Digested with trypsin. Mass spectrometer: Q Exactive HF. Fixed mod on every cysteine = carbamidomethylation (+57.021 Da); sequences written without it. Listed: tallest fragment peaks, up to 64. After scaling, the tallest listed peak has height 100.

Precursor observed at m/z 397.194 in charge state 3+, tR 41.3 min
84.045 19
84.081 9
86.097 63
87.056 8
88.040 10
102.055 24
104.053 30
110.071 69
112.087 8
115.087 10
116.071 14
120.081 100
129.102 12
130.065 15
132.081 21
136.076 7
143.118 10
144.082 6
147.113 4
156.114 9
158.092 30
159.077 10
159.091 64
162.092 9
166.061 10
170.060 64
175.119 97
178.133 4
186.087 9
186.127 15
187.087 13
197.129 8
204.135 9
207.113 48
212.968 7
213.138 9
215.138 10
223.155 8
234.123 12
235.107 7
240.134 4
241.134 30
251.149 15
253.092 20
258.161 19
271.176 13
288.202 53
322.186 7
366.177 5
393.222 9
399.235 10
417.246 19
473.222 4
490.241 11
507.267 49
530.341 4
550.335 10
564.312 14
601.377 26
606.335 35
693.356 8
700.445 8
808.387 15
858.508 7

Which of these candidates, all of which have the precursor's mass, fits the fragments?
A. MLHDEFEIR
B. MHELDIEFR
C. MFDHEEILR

Pick A, MLHDEFEIR. In terms of matched b and y ions, the counts are 7 for A, 3 for B and 2 for C.

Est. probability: 99%
Fragment assignments: 175.119 = y1, 288.202 = y2, 417.246 = y3, 564.312 = y4, 693.356 = y5, 808.387 = y6, 473.222 = y7++, 158.092 = y1-NH3, 271.176 = y2-NH3, 399.235 = y3-H2O, 223.155 = int. LH-CO, 251.149 = int. LH, 253.092 = int. HD, 366.177 = int. LHD, 84.045 = immonium E-H2O, 86.097 = immonium L/I, 88.040 = immonium D, 102.055 = immonium E, 104.053 = immonium M, 110.071 = immonium H, 112.087 = immonium R-NH3, 120.081 = immonium F